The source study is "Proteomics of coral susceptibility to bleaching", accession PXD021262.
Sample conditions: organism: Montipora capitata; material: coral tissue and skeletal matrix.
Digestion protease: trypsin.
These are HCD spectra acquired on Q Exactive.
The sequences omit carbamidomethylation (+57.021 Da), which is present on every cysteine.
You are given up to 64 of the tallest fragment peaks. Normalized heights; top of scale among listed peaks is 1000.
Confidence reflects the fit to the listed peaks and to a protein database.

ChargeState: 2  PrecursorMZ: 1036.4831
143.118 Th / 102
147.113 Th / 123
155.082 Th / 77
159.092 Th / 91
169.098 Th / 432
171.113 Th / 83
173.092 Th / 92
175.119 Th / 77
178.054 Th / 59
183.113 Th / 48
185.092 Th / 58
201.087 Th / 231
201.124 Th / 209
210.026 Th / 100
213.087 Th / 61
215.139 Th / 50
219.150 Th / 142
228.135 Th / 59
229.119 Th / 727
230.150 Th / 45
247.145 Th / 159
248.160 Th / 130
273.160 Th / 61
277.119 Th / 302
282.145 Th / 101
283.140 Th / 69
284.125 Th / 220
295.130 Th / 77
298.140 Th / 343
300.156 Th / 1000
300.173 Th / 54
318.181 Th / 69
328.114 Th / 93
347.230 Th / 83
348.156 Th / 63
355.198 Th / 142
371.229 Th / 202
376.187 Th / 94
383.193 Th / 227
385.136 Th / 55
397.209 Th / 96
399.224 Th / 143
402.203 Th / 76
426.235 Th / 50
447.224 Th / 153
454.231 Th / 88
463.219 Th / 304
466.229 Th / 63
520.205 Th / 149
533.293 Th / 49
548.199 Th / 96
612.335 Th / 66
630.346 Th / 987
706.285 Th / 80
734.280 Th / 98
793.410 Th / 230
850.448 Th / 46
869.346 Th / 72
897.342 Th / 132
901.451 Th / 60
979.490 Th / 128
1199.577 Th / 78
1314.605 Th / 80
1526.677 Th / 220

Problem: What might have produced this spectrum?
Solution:
- VEAVFPDDGYWYPGEVTK (very likely)

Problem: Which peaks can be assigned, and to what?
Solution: 300.156 (b3) | 630.346 (y6) | 229.119 (b2) | 201.087 (int. EA) | 793.410 (y7) | 383.193 (int. PGEV) | 284.125 (int. PGE) | 1526.677 (y13) | 201.124 (a2) | 371.229 (a4) | 247.145 (int. VF) | 447.224 (int. EAVF) | 399.224 (b4) | 219.150 (int. VF-28) | 248.160 (y2) | 979.490 (y8) | 147.113 (y1) | 143.118 (int. AV-28) | 282.145 (b3-18) | 734.280 (int. PDDGYW) | 548.199 (int. PDDGY) | 328.114 (int. PDD) | 173.092 (int. EA-28) | 159.092 (W immonium) | 347.230 (y3) | 171.113 (int. AV) | 1314.605 (y11) | 1199.577 (y10) | 155.082 (int. PG) | 318.181 (int. AVF) | 612.335 (y6-18) | 213.087 (int. PD) | 185.092 (int. PD-28) | 385.136 (int. PDDG) | 533.293 (y5) | 230.150 (y2-18)

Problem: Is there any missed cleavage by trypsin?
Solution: It has none.

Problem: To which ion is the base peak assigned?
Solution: Ion: b3. m/z: 300.156. Corresponds to the first 3 residues (VEA), charge 1+.